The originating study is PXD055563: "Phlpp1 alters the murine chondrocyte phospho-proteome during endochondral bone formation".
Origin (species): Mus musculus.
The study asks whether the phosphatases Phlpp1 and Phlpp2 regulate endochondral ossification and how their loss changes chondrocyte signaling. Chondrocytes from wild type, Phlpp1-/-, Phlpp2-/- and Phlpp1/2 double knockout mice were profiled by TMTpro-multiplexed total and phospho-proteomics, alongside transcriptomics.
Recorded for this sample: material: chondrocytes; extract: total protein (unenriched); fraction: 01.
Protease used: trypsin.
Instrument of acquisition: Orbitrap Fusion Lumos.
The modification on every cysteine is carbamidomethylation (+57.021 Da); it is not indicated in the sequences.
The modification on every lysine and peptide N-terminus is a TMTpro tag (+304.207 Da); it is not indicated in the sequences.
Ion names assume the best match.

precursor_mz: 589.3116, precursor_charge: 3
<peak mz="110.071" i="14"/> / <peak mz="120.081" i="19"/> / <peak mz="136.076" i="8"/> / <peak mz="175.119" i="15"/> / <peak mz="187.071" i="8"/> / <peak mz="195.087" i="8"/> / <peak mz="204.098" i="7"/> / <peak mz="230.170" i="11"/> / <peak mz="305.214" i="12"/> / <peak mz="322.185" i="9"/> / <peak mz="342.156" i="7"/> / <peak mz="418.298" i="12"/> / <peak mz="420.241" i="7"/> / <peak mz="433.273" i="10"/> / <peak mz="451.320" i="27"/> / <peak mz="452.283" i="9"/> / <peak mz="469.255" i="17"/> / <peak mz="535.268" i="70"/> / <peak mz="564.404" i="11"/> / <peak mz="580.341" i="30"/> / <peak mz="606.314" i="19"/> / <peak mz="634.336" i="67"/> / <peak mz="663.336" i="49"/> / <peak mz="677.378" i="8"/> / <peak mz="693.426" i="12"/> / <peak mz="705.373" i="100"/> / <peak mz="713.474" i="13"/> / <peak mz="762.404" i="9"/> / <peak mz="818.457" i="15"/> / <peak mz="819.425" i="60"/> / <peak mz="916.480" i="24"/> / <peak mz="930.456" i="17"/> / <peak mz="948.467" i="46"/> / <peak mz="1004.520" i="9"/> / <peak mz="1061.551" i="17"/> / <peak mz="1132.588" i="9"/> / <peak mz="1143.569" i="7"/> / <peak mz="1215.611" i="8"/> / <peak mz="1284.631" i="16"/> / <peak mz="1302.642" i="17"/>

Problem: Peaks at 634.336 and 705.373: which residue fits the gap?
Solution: They sit 71.037 apart, and that matches alanine (A) (residue mass 71.037).

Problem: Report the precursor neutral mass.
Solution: The calculation (m/z − 1.00728) × 3 returns 1764.913 Da.

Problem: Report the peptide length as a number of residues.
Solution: Its length is 13 residues.

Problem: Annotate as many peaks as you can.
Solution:
705.373	b4
535.268	b2
634.336	b3
819.425	y7
663.336	y5
948.467	y8
120.081	imm(F)
606.314	y4
930.456	y8-18
469.255	y3
1061.551	y9
175.119	y1
818.457	b5
110.071	imm(H)
305.214	cleaved tag
762.404	y6
1004.520	b7
1132.588	y10
322.185	y2
187.071	internal EG
677.378	a4
195.087	internal GH
420.241	b1
342.156	internal GHF

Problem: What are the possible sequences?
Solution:
1. DDVALEGVGHFFR - 99%

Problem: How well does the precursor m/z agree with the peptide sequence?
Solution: Computed m/z 589.3113, giving +0.6 ppm error.

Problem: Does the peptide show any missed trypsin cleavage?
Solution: Zero missed sites.